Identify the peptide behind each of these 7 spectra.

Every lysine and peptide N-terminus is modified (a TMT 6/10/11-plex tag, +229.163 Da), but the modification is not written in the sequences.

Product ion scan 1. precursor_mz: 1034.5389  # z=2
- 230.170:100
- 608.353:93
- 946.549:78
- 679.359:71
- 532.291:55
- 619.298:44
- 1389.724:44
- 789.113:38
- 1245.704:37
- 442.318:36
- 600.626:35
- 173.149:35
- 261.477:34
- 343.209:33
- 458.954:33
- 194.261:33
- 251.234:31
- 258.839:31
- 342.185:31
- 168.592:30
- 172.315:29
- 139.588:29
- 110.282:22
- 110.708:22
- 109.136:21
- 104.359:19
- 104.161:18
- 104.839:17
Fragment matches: 343.21 [y3], 608.35 [y6], 946.55 [y9], 532.29 [b3], 679.36 [b4], 230.17 [intact tag]
Match: SQSFPESEPQLPPAPAR isolated at M+1
Confidence: probable, 85%
Cleavages seen: 5 of 16
Precursor neutral mass: 2067.063 Da (M+1 peak)

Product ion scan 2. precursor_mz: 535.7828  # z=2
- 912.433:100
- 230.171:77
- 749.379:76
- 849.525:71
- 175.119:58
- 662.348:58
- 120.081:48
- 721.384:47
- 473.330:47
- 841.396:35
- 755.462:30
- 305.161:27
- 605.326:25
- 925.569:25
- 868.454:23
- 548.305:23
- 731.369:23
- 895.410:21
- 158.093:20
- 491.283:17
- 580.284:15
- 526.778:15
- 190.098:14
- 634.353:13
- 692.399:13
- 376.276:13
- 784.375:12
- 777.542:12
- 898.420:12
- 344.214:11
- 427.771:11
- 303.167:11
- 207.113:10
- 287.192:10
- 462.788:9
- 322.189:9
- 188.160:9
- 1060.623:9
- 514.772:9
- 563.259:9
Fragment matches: 175.12 [y1], 322.19 [y2], 580.28 [y6], 784.38 [y8], 287.19 [b1], 344.21 [b2], 491.28 [b3], 548.31 [b4], 605.33 [b5], 662.35 [b6], 749.38 [b7], 158.09 [y1-NH3], 305.16 [y2-NH3], 563.26 [y6-NH3], 731.37 [b7-H2O], 634.35 [a6], 721.38 [a7], 526.78 [prec-H2O^2], 120.08 [F immonium], 230.17 [intact tag]
Match: GGFGGGSFR
Confidence: secure, 99%
Cleavages seen: 8 of 8
Protein: Keratin, type I cytoskeletal 10 (KRT10, P13645)
Protein positions: 78-86
Precursor neutral mass: 1069.551 Da

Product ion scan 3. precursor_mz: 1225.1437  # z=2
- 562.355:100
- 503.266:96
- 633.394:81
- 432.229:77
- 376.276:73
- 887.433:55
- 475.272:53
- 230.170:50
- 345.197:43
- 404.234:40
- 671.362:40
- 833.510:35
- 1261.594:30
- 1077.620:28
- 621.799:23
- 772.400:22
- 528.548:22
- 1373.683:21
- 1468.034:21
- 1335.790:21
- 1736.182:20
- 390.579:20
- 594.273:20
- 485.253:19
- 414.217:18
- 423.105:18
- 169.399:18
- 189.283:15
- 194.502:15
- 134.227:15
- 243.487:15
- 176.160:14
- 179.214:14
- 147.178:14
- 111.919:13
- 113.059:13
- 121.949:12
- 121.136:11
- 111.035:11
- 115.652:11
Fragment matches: 376.28 [y1], 562.36 [y2], 633.39 [y3], 833.51 [y5], 345.20 [b1], 432.23 [b2], 503.27 [b3], 671.36 [b5], 772.40 [b6], 887.43 [b7], 1373.68 [b13], 414.22 [b2-H2O], 485.25 [b3-H2O], 404.23 [a2], 475.27 [a3], 230.17 [intact tag]
Match: DSAPATDGSGTALGWTVAWK
Confidence: secure, 99%
Cleavages seen: 11 of 19
Protein: Streptavidin (P22629)
Protein positions: 85-104
Precursor neutral mass: 2448.273 Da

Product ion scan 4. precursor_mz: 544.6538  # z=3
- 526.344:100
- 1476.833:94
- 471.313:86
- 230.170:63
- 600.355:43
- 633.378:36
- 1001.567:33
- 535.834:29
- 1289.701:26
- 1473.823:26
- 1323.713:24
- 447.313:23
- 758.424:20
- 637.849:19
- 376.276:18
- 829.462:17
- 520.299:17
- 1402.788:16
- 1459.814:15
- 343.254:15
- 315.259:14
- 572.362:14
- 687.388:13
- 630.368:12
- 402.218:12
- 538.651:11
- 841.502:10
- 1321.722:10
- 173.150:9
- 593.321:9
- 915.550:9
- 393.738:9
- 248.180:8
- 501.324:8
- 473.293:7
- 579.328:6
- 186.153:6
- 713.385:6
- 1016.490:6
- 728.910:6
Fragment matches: 376.28 [y1], 447.31 [y2], 633.38 [y4], 473.29 [y7^2], 1289.70 [y11], 343.25 [b1], 501.32 [b3], 630.37 [b4], 687.39 [b5], 758.42 [b6], 829.46 [b7], 593.32 [b10^2], 393.74 [y5-NH3^2], 315.26 [a1], 538.65 [prec-H2O^3], 230.17 [intact tag]
Match: LSAEGAAR(+14.02)GEAK
Confidence: probable, 90%
Cleavages seen: 9 of 11
Precursor neutral mass: 1630.940 Da

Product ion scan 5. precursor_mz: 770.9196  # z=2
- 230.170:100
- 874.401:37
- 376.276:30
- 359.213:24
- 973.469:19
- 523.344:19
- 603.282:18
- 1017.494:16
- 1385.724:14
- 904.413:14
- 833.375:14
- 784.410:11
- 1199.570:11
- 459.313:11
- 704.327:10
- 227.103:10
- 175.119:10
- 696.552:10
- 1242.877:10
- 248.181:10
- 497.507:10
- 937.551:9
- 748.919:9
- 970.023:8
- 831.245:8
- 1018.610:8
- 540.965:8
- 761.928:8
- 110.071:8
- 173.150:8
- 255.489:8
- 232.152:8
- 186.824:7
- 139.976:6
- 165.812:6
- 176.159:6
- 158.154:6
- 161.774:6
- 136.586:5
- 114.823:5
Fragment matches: 376.28 [y1], 523.34 [y2], 937.55 [y6], 359.21 [b1], 603.28 [b3], 704.33 [b4], 833.38 [b5], 904.41 [b6], 1017.49 [b7], 230.17 [intact tag]
Match: EEDTEAIFK isolated at M+1
Confidence: secure, 99%
Cleavages seen: 7 of 8
Protein: U3 small nucleolar RNA-associated protein 6 homolog (UTP6, A0A8I3NU53)
Protein positions: 527-535
Precursor neutral mass: 1539.825 Da (M+1 peak)

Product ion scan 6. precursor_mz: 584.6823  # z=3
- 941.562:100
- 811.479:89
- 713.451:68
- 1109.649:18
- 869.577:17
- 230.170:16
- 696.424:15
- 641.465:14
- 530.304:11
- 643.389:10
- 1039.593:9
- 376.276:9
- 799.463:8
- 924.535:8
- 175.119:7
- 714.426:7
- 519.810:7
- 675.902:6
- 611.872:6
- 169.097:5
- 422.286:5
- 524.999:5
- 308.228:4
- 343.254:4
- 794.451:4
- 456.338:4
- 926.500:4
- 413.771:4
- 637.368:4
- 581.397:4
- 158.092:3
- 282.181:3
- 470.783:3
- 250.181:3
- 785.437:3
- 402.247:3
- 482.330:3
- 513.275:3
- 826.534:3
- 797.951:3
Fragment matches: 175.12 [y1], 402.25 [y3], 530.30 [y4], 643.39 [y5], 714.43 [y6], 811.48 [y7], 926.50 [y8], 1039.59 [y9], 343.25 [b1], 250.18 [b2^2], 713.45 [b4], 826.53 [b5], 413.77 [b5^2], 941.56 [b6], 519.81 [b7^2], 1109.65 [b8], 611.87 [b9^2], 675.90 [b10^2], 158.09 [y1-NH3], 513.28 [y4-NH3], 794.45 [y7-NH3], 482.33 [b2-NH3], 581.40 [b3-NH3], 696.42 [b4-NH3], 924.54 [b6-NH3], 169.10 [int. PA], 282.18 [int. PAI], 637.37 [int. PAIQQV], 230.17 [intact tag]
Match: LRVDIDPAIQQVR
Confidence: secure, 99%
Cleavages seen: 10 of 12
Protein: Keratin, type II cytoskeletal 7 (KRT86, A0A8I3PV96)
Protein positions: 76-88
Precursor neutral mass: 1751.025 Da

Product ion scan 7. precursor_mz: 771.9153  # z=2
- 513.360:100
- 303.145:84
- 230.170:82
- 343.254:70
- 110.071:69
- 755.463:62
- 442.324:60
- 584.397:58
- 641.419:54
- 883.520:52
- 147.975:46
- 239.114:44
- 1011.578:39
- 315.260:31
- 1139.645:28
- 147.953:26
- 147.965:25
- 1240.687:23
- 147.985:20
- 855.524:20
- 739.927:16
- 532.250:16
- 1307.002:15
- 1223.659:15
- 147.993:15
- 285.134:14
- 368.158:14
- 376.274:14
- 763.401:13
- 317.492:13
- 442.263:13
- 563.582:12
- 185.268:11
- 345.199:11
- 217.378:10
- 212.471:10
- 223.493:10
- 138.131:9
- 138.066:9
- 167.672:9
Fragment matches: 303.15 [y2], 532.25 [y4], 343.25 [b1], 442.32 [b2], 513.36 [b3], 584.40 [b4], 641.42 [b5], 755.46 [b6], 883.52 [b7], 1011.58 [b8], 1139.65 [b9], 1240.69 [b10], 285.13 [y2-H2O], 1223.66 [b10-NH3], 315.26 [a1], 855.52 [a7], 763.40 [prec-NH3^2], 239.11 [int. TH], 110.07 [H immonium], 230.17 [intact tag]
Match: IVAAGNQQQTHF
Confidence: secure, 99%
Cleavages seen: 10 of 11
Precursor neutral mass: 1541.816 Da

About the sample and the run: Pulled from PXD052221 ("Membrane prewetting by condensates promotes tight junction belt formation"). The sample comes from Canis lupus familiaris. APEX2 biotin-phenol labelling, SP3 digestion with trypsin, TMT10plex labelling, high-pH fractionation into 6 fractions, nanoLC on Orbitrap Fusion Lumos, data-dependent acquisition. Enzyme: trypsin. For these measurements the instrument was Orbitrap Fusion Lumos.